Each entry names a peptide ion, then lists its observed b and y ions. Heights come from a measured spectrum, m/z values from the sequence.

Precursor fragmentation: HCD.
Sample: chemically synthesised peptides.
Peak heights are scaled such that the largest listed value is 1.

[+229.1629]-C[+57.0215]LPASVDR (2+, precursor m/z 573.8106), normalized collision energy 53
758.4068	0.01 b5
671.3748	0.05 b4
644.3362	0.04 y6
600.3377	0.03 b3
547.2834	0.02 y5
503.2849	0.35 b2
476.2463	0.02 y4
390.2009	0.88 b1
389.2143	0.05 y3
290.1459	0.05 y2
175.1190	1.00 y1

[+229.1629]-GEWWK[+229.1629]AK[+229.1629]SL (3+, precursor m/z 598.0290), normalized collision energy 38
788.3929	0.27 b4
753.4477	0.47 y8++
688.9264	0.77 y7++
647.4290	0.80 y4
608.8476	0.36 b6++
602.3136	0.51 b3
595.8867	0.47 y6++
576.3918	0.54 y3
573.3290	0.65 b5++
502.8470	0.29 y5++
416.2343	1.00 b2
287.1917	0.28 b1
132.1019	0.07 y1

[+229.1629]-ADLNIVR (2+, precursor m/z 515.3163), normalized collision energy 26
855.5137	0.69 b6
756.4453	0.62 b5
729.4254	0.08 y6
643.3613	0.46 b4
614.3984	0.69 y5
416.2343	0.77 b2
301.2073	0.08 b1
175.1190	1.00 y1

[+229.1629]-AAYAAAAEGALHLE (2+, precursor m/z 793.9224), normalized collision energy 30
1286.6376	0.01 y13
1215.6005	0.02 y12
1189.6415	0.36 b11
1076.5574	0.31 b10
1052.5371	0.02 y11
1005.5203	0.09 b9
981.5000	0.02 y10
948.4988	0.11 b8
910.4629	0.01 y9
839.4258	0.02 y8
819.4562	0.13 b7
768.3887	0.03 y7
748.4191	0.18 b6
720.3959	0.40 b13++
677.3820	0.13 b5
663.8538	1.00 b12++
639.3461	0.08 y6
606.3448	0.09 b4
582.3246	0.02 y5
535.3077	0.07 b3
511.2875	0.09 y4
398.2034	0.62 y3
372.2444	0.08 b2
301.2073	0.07 b1
261.1445	0.04 y2

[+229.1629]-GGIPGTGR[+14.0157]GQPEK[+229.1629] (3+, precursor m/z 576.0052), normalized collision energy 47
1269.7113	0.03 y10
787.4511	0.18 y5
769.4406	0.07 b7
730.4297	0.03 y4
712.4191	0.11 b6
635.3593	0.06 y10++
611.3714	0.14 b5
602.3711	0.69 y3
562.8223	0.03 b10++
507.7983	0.04 y7++
505.3183	0.20 y2
457.2972	1.00 b3
376.2757	0.49 y1
344.2131	0.85 b2
301.6892	0.06 y3++
287.1917	0.15 b1

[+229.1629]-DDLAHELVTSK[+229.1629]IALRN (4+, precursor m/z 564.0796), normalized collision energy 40
1131.7047	0.03 y8
805.4830	0.03 y12++
781.4042	0.03 b5
736.9536	0.28 y11++
672.4323	0.32 y10++
644.3453	1.00 b4
615.8902	0.33 y9++
586.3671	0.04 y5
573.3082	0.43 b3
566.3560	0.23 y8++
561.8033	0.02 b8++
556.6505	0.02 b11+++
537.3244	0.05 y12+++
515.8322	0.05 y7++
512.2690	0.08 b7++
473.2831	0.04 y4
472.3161	0.02 y6++
460.2241	0.47 b2
455.7270	0.46 b6++
402.2459	0.01 y3
391.2057	0.40 b5++
345.1971	0.06 b1
289.1619	0.02 y2
133.0608	0.02 y1

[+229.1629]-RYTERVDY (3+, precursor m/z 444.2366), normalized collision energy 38
945.4312	0.04 y7
782.3679	0.07 y6
779.4249	0.02 b4
681.3203	0.07 y5
552.2776	0.05 y4
517.8008	0.03 b6++
390.2161	1.00 b4++
325.6948	0.02 b3++
297.1081	0.07 y2
193.6393	0.11 b1++
182.0812	0.16 y1

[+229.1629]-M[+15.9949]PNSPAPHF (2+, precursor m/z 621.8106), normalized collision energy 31
866.4155	0.14 y8
843.4232	1.00 b6
772.3861	0.02 b5
675.3333	0.17 b4
655.3198	0.04 y6
588.3013	0.04 b3
568.2878	0.14 y5
539.2711	0.22 b8++
474.2584	0.02 b2
471.2350	0.03 y4
400.1979	0.67 y3
377.2056	0.15 b1
303.1452	0.26 y2
236.1212	0.03 y4++
166.0863	0.03 y1